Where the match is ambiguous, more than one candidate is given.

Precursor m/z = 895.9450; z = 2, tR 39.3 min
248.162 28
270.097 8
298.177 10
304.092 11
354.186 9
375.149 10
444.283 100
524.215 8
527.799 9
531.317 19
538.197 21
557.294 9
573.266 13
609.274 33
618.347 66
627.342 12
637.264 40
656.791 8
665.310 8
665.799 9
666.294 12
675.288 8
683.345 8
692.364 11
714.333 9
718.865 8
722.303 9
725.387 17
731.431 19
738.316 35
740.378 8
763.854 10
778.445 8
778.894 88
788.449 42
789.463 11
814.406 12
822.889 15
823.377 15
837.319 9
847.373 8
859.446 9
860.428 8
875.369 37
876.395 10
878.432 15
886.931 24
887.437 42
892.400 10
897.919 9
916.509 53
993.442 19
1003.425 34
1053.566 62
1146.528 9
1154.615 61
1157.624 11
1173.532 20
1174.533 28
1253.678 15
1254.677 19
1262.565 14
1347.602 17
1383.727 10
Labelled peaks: 248.162 [y2]; 444.283 [y4]; 531.317 [y5]; 618.347 [y6]; 731.431 [y7]; 788.449 [y8]; 916.509 [y9]; 1053.566 [y10]; 1154.615 [y11]; 1253.678 [y12]; 627.342 [y12++]; 778.894 [y14++]; 814.406 [y15++]; 538.197 [b4]; 637.264 [b5]; 738.316 [b6]; 875.369 [b7]; 1003.425 [b8]; 1173.532 [b10]; 1347.602 [b12]; 822.889 [b15++]; 683.345 [y13-NH3++]; 665.799 [b12-NH3++]; 763.854 [b14-NH3++]; 609.274 [a5]; 847.373 [a7]; 886.931 [p-H2O++]; 887.437 [p-NH3++]; 298.177 [internal-PVT]; 1174.533 [b10 isotope]; 1254.677 [y12 isotope]
What it could be:
* YAC[Propionamide]EVTHQGLSSPVTK | 0.99
Molecular formula: C77H123N21O26S; Theoretical neutral mass: 1789.8669 Da; Error: +4.8 ppm; Cleavages seen: 13 of 15; Neutral mass: 1789.875 Da; Cleavage: one end was not made by the enzyme

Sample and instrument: The specimen is from Homo sapiens. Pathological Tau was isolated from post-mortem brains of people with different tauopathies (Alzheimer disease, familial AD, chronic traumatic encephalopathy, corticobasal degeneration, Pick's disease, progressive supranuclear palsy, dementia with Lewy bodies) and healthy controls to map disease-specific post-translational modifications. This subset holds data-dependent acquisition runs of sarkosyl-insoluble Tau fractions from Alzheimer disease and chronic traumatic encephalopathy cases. Peptides were generated by digestion with trypsin. For these measurements the instrument was timsTOF Pro.